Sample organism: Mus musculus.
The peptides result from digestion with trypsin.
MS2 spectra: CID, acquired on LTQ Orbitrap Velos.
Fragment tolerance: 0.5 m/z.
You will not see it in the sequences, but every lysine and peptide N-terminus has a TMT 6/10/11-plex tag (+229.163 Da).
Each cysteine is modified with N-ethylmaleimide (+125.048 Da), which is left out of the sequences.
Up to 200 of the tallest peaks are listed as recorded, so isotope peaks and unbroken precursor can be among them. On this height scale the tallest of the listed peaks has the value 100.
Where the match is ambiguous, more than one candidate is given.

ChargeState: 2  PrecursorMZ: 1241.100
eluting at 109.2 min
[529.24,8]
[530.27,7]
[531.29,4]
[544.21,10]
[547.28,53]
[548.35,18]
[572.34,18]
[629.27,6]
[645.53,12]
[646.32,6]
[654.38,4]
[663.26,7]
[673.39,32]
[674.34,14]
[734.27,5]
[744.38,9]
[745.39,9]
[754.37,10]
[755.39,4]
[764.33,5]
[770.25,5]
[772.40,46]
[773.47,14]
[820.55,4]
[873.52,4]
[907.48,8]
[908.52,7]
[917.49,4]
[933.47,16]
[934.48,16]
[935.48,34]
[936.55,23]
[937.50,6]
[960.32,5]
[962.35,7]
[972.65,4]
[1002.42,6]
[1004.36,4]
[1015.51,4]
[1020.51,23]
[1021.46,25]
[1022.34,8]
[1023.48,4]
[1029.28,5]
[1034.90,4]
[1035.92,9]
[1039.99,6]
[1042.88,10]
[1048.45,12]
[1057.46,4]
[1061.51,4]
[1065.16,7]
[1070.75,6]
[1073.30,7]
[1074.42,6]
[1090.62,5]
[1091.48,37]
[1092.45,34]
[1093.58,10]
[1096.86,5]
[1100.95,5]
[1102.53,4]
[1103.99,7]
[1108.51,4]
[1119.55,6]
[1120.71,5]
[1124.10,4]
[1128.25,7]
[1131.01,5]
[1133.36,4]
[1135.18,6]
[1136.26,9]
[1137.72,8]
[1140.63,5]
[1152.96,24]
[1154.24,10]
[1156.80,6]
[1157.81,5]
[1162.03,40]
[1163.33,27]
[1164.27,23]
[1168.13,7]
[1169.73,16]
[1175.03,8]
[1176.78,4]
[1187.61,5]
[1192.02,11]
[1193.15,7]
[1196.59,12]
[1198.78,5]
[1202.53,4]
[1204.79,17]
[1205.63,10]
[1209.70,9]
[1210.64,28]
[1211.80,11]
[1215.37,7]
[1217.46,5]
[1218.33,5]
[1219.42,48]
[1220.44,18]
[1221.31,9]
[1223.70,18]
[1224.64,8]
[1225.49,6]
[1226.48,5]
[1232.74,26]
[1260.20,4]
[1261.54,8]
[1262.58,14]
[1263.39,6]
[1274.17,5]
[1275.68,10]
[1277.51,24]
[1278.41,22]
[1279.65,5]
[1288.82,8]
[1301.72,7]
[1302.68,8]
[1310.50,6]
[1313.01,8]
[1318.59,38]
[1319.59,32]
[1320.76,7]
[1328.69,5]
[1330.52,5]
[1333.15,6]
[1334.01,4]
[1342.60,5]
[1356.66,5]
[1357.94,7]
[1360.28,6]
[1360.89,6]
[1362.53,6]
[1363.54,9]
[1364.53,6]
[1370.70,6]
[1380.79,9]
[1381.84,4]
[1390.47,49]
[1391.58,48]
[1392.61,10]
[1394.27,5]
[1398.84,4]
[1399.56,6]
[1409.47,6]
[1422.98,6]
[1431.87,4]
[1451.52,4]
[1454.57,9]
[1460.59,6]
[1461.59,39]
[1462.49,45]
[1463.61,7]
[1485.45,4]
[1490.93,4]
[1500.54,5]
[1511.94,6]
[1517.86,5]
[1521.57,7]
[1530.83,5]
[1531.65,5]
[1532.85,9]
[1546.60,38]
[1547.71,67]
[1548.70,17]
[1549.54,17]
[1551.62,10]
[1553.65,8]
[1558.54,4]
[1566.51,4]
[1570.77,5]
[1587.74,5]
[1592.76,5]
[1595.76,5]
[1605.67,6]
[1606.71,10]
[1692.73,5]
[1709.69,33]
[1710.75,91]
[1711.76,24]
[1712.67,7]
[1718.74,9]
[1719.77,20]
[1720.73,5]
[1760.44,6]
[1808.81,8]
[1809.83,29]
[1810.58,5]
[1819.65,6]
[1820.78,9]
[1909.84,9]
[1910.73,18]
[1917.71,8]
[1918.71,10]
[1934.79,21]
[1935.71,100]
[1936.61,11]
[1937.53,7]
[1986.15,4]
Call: NCTVYCGGIASGLTDQLMR (prob. 99%)
PTMs: only the fixed ones | Chemical formula: C102[13C]4H170N27[15N]O34S3 | Theoretical neutral mass: 2480.1701 Da | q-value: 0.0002 | Species: Mus musculus
Annotated peaks:
547.28: y4
933.47: y8
1020.51: y9
1091.48: y10
1204.79: y11
1261.54: y12
1318.59: y13
1546.60: y14
1709.69: y15
1808.81: y16
1909.84: y17
572.34: b2
673.39: b3
772.40: b4
935.48: b5
1163.33: b6
1277.51: b8
1390.47: b9
1461.59: b10
1605.67: b12
1718.74: b13
1819.65: b14
1934.79: b15
529.24: y4-H2O
1002.42: y9-H2O
1692.73: y15-NH3
754.37: b4-H2O
917.49: b5-H2O
1202.53: b7-H2O
1917.71: b15-NH3
544.21: a2
744.38: a4
907.48: a5
548.35: y4 13C
674.34: b3 13C
773.47: b4 13C
936.55: b5 13C
1164.27: b6 13C
1205.63: y11 13C
1278.41: b8 13C
1319.59: y13 13C
1391.58: b9 13C
1462.49: b10 13C
1918.71: b15-NH3 13C